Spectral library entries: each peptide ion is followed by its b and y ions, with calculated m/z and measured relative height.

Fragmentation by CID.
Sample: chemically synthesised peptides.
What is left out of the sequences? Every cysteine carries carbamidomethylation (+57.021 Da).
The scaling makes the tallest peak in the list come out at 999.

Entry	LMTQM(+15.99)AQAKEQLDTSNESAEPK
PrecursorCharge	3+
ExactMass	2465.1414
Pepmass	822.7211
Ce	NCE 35
244.166[150] [y2]|245.132[68] [b2]|
330.664[27] [y6²⁺]|346.180[55] [b3]|
373.208[110] [y3]|387.685[27] [y7²⁺]|
431.201[27] [y8²⁺]|444.245[68] [y4]|
474.238[68] [b4]|481.725[68] [y9²⁺]|
510.254[55] [b9²⁺]|531.277[246] [y5]|
539.238[27] [y10²⁺]|574.776[82] [b10²⁺]|
595.780[41] [y11²⁺]|621.273[137] [b5]|
638.805[410] [b11²⁺]|659.810[137] [y12²⁺]|
660.320[260] [y6]|692.311[150] [b6]|
695.347[588] [b12²⁺]|724.331[137] [y13²⁺]|
752.860[329] [b13²⁺]|774.363[506] [y7]|
788.378[506] [y14²⁺]|803.384[301] [b14²⁺]|
846.900[137] [b15²⁺]|861.395[493] [y8]|
887.926[82] [y16²⁺]|891.406[219] [b8]|
903.922[110] [b16²⁺]|923.445[370] [y17²⁺]|
962.443[602] [y9]|968.443[233] [b17²⁺]|
996.963[452] [y18²⁺]|1011.959[82] [b18²⁺]|
1019.501[110] [b9]|1047.478[287] [b19²⁺]|
1060.992[178] [y19²⁺]|1077.469[985] [y10]|
1111.516[999] [y20²⁺]|1148.544[123] [b10]|
1160.525[82] [b21²⁺]|1177.036[55] [y21²⁺]|
1190.554[424] [y11]|1276.602[82] [b11]|
1318.612[82] [y12]|1389.687[27] [b12]|
1447.655[41] [y13]
END

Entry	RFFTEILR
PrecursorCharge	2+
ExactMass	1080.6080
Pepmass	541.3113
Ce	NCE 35
175.119[449] [y1]|276.650[20] [b4²⁺]|
288.203[61] [y2]|304.177[41] [b2]|
401.287[775] [y3]|451.245[102] [b3]|
463.261[20] [y7²⁺]|530.330[102] [y4]|
552.293[61] [b4]|631.377[163] [y5]|
681.336[999] [b5]|778.446[469] [y6]|
794.420[652] [b6]|907.504[652] [b7]|
925.514[612] [y7]
END

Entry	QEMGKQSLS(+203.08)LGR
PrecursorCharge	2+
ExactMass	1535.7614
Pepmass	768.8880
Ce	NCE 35
232.140[40] [y2]|258.108[60] [b2]|
345.224[170] [y3]|389.149[140] [b3]|
395.182[90] [b7²⁺]|446.170[80] [b4]|
546.306[40] [y8²⁺]|574.265[180] [b5]|
574.817[90] [y9²⁺]|635.336[529] [y4]|
640.337[769] [y10²⁺]|653.321[20] [b10²⁺]|
702.324[90] [b6]|704.859[110] [y11²⁺]|
748.420[170] [y5]|789.356[30] [b7]|
835.452[539] [y6]|902.440[250] [b8]|
963.511[999] [y7]|1091.605[80] [y8]|
1148.627[310] [y9]|1192.551[20] [b9]|
1279.667[150] [y10]|1362.657[40] [b11]
END

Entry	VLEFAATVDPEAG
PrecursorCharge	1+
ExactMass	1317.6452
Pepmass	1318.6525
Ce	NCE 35
373.172[36] [y4]|488.199[36] [y5]|
489.271[36] [b4]|560.308[89] [b5]|
587.267[18] [y6]|631.345[161] [b6]|
688.315[107] [y7]|732.393[232] [b7]|
759.352[89] [y8]|830.389[71] [y9]|
831.461[606] [b8]|946.488[999] [b9]|
977.457[71] [y10]|1043.541[125] [b10]|
1106.500[36] [y11]|1172.583[161] [b11]|
1243.620[500] [b12]
END

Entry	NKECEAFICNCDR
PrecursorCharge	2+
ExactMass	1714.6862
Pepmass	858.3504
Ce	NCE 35
243.145[34] [b2]|290.146[34] [y2]|
372.188[103] [b3]|419.171[17] [y6²⁺]|
440.187[155] [b7²⁺]|450.177[190] [y3]|
496.729[86] [b8²⁺]|528.224[34] [y8²⁺]|
532.218[86] [b4]|564.219[551] [y4]|
576.744[190] [b9²⁺]|661.261[121] [b5]|
672.760[69] [y10²⁺]|713.781[69] [b11²⁺]|
724.250[999] [y5]|732.298[155] [b6]|
737.281[121] [y11²⁺]|771.294[103] [b12²⁺]|
801.329[327] [y12²⁺]|837.334[844] [y6]|
879.367[190] [b7]|984.403[827] [y7]|
992.451[379] [b8]|1055.440[810] [y8]|
1152.481[121] [b9]|1184.482[310] [y9]|
1266.524[52] [b10]|1344.513[551] [y10]|
1473.556[465] [y11]|1541.582[103] [b12]
END

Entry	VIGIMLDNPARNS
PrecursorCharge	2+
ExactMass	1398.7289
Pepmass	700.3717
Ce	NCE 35
213.160[70] [b2]|220.093[80] [y2]|
270.181[150] [b3]|376.194[170] [y3]|
383.265[210] [b4]|387.180[20] [y7²⁺]|
447.231[50] [y4]|509.243[40] [y9²⁺]|
514.306[290] [b5]|544.284[689] [y5]|
565.785[20] [y10²⁺]|590.829[410] [b11²⁺]|
594.296[170] [y11²⁺]|627.390[310] [b6]|
647.850[460] [b12²⁺]|650.838[60] [y12²⁺]|
658.327[480] [y6]|742.417[300] [b7]|
773.354[609] [y7]|856.460[260] [b8]|
886.438[639] [y8]|953.512[40] [b9]|
1017.478[999] [y9]|1024.550[180] [b10]|
1130.562[50] [y10]|1180.651[639] [b11]|
1187.584[470] [y11]
END

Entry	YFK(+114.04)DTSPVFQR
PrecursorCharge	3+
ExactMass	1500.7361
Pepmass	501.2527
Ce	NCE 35
175.119[10] [y1]|225.627[10] [y3²⁺]|
303.178[20] [y2]|311.139[50] [b2]|
323.687[999] [y5²⁺]|367.203[40] [y6²⁺]|
385.179[10] [b5²⁺]|417.727[20] [y7²⁺]|
428.695[220] [b6²⁺]|450.246[260] [y3]|
475.241[30] [y8²⁺]|477.222[70] [b7²⁺]|
526.756[60] [b8²⁺]|549.314[80] [y4]|
553.277[10] [b3]|596.309[280] [y9²⁺]|
600.290[20] [b9²⁺]|646.367[290] [y5]|
668.304[20] [b4]|669.844[30] [y10²⁺]|
733.399[20] [y6]|769.352[20] [b5]|
856.384[260] [b6]
END

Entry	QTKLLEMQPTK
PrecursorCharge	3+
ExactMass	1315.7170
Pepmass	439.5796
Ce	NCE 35
147.113[132] [y1]|173.110[79] [y3²⁺]|
230.114[79] [b2]|248.160[53] [y2]|
302.660[342] [y5²⁺]|345.213[999] [y3]|
357.213[158] [b6²⁺]|358.208[105] [b3]|
367.181[237] [y6²⁺]|422.733[605] [b7²⁺]|
423.723[210] [y7²⁺]|471.293[53] [b4]|
473.272[368] [y4]|486.763[105] [b8²⁺]|
535.289[79] [b9²⁺]|544.313[184] [y9²⁺]|
584.377[105] [b5]|585.813[132] [b10²⁺]|
594.836[132] [y10²⁺]|604.312[578] [y5]|
713.419[79] [b6]|733.355[210] [y6]
END

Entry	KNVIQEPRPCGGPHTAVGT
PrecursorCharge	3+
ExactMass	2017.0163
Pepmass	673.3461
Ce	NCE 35
341.680[20] [y7²⁺]|342.214[20] [b3]|
455.298[40] [b4]|483.280[40] [b8²⁺]|
583.356[80] [b5]|585.299[60] [y6]|
605.293[619] [y12²⁺]|611.822[60] [b10²⁺]|
640.332[60] [b11²⁺]|653.820[979] [y13²⁺]|
712.399[380] [b6]|718.341[80] [y14²⁺]|
782.370[80] [y15²⁺]|785.899[360] [b14²⁺]|
836.423[180] [b15²⁺]|838.912[240] [y16²⁺]|
871.941[420] [b16²⁺]|888.446[180] [y17²⁺]|
921.476[60] [b17²⁺]|945.468[999] [y18²⁺]|
949.986[160] [b18²⁺]|1053.478[20] [y11]
END

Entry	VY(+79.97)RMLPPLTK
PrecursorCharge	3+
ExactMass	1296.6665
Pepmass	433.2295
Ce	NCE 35
147.113[10] [y1]|229.652[30] [y4²⁺]|
248.160[20] [y2]|250.107[20] [b3²⁺]|
278.179[390] [y5²⁺]|315.627[60] [b4²⁺]|
334.721[370] [y6²⁺]|343.105[10] [b2]|
361.245[10] [y3]|372.169[310] [b5²⁺]|
400.241[20] [y7²⁺]|420.696[130] [b6²⁺]|
458.297[180] [y4]|469.222[20] [b7²⁺]|
478.292[40] [y8²⁺]|499.206[40] [b3]|
525.764[20] [b8²⁺]|555.350[999] [y5]|
576.288[30] [b9²⁺]|599.806[130] [y9²⁺]|
630.247[60] [b4]|668.434[20] [y6]|
743.331[140] [b5]
END

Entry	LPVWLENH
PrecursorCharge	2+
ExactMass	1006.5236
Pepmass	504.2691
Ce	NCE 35
156.077[40] [y1]|211.144[130] [b2]|
270.120[50] [y2]|310.213[130] [b3]|
349.666[20] [y5²⁺]|399.162[170] [y3]|
447.727[999] [y7²⁺]|496.292[350] [b4]|
512.246[170] [y4]|609.376[50] [b5]|
698.326[370] [y5]|738.419[70] [b6]|
797.394[220] [y6]|852.461[50] [b7]|
894.447[40] [y7]
END